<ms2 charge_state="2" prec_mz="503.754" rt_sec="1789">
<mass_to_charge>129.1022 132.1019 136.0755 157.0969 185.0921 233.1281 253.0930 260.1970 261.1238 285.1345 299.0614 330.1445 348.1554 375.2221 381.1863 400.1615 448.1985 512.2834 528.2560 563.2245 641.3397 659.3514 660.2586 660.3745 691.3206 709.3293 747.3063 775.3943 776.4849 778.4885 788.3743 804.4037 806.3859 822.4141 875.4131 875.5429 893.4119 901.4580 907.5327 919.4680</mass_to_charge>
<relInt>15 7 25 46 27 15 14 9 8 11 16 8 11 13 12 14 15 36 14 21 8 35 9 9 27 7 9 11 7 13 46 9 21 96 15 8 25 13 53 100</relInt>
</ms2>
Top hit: SPYFHDKL, probability 0.99
Monoisotopic mass: 1005.4920 Da
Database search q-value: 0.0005
Source protein: Zinc finger and BTB domain-containing protein 9 (ZBTB9, Q96C00)
Position in protein: 70-77
Peaks accounted for: y(7) = 919.4680, y(6) = 822.4141, a(2) = 157.0969, int(PYFHDK) = 788.3743, y(4) = 512.2834, y(5) = 659.3514, b(2) = 185.0921, imm Y = 136.0755, int(YFHD) = 563.2245, int(YFH) = 448.1985, b(7) = 875.4131, int(PY-CO) = 233.1281, int(FHDK) = 528.2560, int(HD) = 253.0930, int(FHD) = 400.1615, y(7)-H2O = 901.4580, y(3) = 375.2221, int(HDK) = 381.1863, b(3) = 348.1554, int(FH) = 285.1345, b(6) = 747.3063, y(2) = 260.1970, y(6)-H2O = 804.4037, b(3)-H2O = 330.1445, int(PY) = 261.1238, y(5)-H2O = 641.3397, y(1) = 132.1019

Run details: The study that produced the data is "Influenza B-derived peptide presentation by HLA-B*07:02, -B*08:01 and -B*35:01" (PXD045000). Source organism: Homo sapiens. The study identifies influenza B virus peptides presented by HLA-B*07:02, -B*08:01 and -B*35:01, using C1R B-lymphoblastoid cells transfected with each allele, infected with influenza B or left uninfected, and profiling HLA class I immunopeptidomes. This deposit holds the uninfected C1R.B*07:02 and C1R.B*35:01 samples, each split into 9 peptide fraction pools. The sample: strain: C1R.B*07:02; material: B-lymphoblastoid cells; genotype: transfected with HLA-B*07:02; treatment: uninfected; extract: HLA class I peptides immunopurified with W6/32 antibody; fraction: pool 5. Protease digestion: not performed. Mass spectrometer: Q Exactive.